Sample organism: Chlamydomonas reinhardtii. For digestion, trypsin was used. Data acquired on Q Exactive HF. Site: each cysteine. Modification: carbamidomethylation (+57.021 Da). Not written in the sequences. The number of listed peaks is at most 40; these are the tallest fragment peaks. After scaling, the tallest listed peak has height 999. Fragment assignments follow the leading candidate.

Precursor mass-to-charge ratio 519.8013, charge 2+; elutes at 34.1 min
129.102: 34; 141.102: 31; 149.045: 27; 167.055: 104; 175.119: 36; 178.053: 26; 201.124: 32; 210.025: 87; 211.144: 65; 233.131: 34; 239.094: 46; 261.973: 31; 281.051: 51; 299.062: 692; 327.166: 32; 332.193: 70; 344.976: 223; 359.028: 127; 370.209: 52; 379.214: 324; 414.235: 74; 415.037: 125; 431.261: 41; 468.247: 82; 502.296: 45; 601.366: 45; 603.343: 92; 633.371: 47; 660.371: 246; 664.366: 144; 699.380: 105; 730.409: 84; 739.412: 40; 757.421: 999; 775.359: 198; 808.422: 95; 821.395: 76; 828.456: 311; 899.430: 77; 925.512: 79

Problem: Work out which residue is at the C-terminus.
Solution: The residue is lysine (K).

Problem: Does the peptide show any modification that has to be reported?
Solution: None.

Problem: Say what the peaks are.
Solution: y1-H2O (129.102), y2-NH3 (201.124), b2 (211.144), internal-APGT (327.166), y4 (332.193), y9-H2O 2+ (370.209), y9 2+ (379.214), y5-NH3 (414.235), y5 (431.261), y6 (502.296), y7 (603.343), y8 (660.371), y9-H2O (739.412), y9 (757.421), y10 (828.456), y11 (925.512)

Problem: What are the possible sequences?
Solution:
- LPAPGTAVGGAK, probability 99%

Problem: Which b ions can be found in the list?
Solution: b2.

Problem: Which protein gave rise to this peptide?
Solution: Protein ENHANCED DISEASE RESISTANCE 2 C-terminal domain-containing protein (CHLRE_17g745697v5, A0A2K3CS36), residues 705 to 716.

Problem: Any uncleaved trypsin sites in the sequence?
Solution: Count: 0.